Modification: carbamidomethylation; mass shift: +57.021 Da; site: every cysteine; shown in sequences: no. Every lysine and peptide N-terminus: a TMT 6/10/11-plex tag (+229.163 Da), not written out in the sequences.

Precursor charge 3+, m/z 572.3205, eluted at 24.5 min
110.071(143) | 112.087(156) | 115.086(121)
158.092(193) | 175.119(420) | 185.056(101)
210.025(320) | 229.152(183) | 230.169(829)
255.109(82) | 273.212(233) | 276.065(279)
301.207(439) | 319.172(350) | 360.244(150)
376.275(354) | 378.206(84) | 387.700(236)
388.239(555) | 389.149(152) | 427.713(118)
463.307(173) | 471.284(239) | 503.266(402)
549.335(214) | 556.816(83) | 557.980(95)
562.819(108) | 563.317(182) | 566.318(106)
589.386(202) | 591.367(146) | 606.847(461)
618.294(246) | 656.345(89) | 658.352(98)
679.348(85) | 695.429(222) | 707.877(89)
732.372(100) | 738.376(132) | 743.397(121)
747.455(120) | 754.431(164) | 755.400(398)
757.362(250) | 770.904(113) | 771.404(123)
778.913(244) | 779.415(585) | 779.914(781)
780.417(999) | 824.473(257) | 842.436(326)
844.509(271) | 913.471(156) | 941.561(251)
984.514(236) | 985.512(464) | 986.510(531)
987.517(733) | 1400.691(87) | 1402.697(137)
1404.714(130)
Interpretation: ASN[Deamidated]DRPPGTGGVK
P(correct): 99%
PTMs: deamidation on N3
Calculated monoisotopic mass: 1713.9415 Da
Precursor mass error: -1.1 ppm
Protein: Adenylosuccinate synthetase isozyme 1 (Adss1, P28650)
Residues: 6-18
Measured neutral mass: 1713.940 Da
Peak labels:
376.275,y1
589.386,y4
747.455,y6
844.509,y7
941.561,y8
471.284,y8++
549.335,y9++
606.847,y10++
707.877,y12++
301.207,b1
388.239,b2
503.266,b3
618.294,b4
387.700,b5++
757.362,b5-NH3
427.713,b6-NH3++
273.212,a1
360.244,a2
566.318,prec-H2O+++
112.087,R-NH3 immonium
230.169,intact tag

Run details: Sample source (organism): Mus musculus. Experimental condition: strain: C57BL/6N; sex: male and female mixed in TMT set. The enzyme used for digestion was trypsin. The instrument was Orbitrap Exploris 240, and the fragmentation method was HCD.